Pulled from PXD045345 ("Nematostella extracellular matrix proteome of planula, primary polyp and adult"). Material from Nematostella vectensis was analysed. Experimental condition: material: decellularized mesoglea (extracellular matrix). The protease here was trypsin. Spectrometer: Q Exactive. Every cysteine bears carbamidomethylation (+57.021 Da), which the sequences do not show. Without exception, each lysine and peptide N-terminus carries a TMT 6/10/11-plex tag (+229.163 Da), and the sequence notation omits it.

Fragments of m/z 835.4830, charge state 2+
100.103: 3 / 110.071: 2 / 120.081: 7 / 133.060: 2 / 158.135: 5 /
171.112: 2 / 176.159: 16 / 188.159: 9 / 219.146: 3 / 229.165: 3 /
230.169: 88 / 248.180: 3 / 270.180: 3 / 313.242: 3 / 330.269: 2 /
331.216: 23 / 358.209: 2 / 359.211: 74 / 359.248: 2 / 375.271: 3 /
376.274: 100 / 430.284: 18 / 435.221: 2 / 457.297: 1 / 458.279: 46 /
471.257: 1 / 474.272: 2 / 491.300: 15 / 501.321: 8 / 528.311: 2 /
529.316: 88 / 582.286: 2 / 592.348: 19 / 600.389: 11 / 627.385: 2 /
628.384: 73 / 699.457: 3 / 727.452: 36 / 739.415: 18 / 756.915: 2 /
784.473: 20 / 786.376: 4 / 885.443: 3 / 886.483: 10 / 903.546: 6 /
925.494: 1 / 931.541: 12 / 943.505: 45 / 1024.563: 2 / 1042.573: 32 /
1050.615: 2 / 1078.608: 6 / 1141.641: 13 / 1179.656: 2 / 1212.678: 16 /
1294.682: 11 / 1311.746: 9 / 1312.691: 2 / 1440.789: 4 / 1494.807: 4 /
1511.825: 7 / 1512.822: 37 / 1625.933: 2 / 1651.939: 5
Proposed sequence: EVAVVGFFTDK 0.99
Modifications: only the fixed ones
Chemical formula: C73[13C]8H126N14[15N]2O21
Calculated monoisotopic mass: 1668.9493 Da
Error: +1.3 ppm
Explained intensity: 86%
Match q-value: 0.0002
Protein: Protein disulfide-isomerase (NEMVEDRAFT_v1g118540, A7SHH5)
Location: 150-160
Observed mass: 1668.951 Da
Order not shown by the fragments: none
Interpreted peaks:
mz,ion
376.274,y1
491.300,y2
592.348,y3
739.415,y4
886.483,y5
943.505,y6
1042.573,y7
1141.641,y8
1212.678,y9
1311.746,y10
359.211,b1
458.279,b2
529.316,b3
628.384,b4
727.452,b5
784.473,b6
931.541,b7
1078.608,b8
1179.656,b9
1294.682,b10
359.248,y1-17
474.272,y2-17
925.494,y6-18
1024.563,y7-18
331.216,a1
430.284,a2
501.321,a3
600.389,a4
699.457,a5
903.546,a7
1050.615,a8
171.112,int VA
270.180,int VAV
120.081,imm(F)
230.169,whole tag